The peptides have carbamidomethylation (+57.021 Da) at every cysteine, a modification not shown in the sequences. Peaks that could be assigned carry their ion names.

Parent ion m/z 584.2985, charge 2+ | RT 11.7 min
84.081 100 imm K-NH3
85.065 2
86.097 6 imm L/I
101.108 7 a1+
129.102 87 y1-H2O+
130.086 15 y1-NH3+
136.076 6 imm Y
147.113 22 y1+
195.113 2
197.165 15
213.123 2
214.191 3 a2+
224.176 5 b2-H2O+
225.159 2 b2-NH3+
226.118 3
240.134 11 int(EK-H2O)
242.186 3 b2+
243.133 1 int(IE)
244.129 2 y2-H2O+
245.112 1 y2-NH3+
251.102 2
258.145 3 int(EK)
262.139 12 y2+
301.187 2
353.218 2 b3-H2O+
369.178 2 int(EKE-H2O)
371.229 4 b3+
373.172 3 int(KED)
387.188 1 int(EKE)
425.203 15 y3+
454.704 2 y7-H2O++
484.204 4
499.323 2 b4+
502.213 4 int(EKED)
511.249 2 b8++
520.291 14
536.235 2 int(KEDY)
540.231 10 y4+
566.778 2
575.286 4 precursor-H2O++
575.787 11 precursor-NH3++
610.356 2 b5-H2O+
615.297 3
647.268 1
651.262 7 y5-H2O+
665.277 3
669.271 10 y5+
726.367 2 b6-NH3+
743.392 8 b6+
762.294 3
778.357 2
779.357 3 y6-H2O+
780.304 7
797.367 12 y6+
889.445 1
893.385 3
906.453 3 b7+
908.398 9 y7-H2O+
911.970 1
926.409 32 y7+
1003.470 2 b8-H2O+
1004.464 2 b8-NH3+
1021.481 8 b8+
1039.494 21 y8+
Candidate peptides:
1. KIEKEDYDK, probability 99%
Modifications: none | Chemical formula: C51H82N12O19 | Cleavages seen: 8 of 8 | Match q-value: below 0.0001 | From protein: HSP90B (MEDL_30224, A0A8S3SEB5) | Location: 138-146 | Protein's organism: Mytilus edulis | Observed mass: 1166.582 Da | Order not shown by the fragments: none

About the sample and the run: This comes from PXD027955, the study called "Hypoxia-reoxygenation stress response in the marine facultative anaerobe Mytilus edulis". The sample material stems from Mytilus edulis. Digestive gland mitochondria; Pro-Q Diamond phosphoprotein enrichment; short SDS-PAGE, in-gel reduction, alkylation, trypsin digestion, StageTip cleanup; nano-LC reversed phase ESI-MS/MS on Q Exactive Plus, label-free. Recorded for this sample: material: digestive gland mitochondria; extract: phosphoprotein enrichment; treatment: hypoxia-reoxygenation (10 min anoxia, 15 min reoxygenation). The proteins were cleaved with trypsin.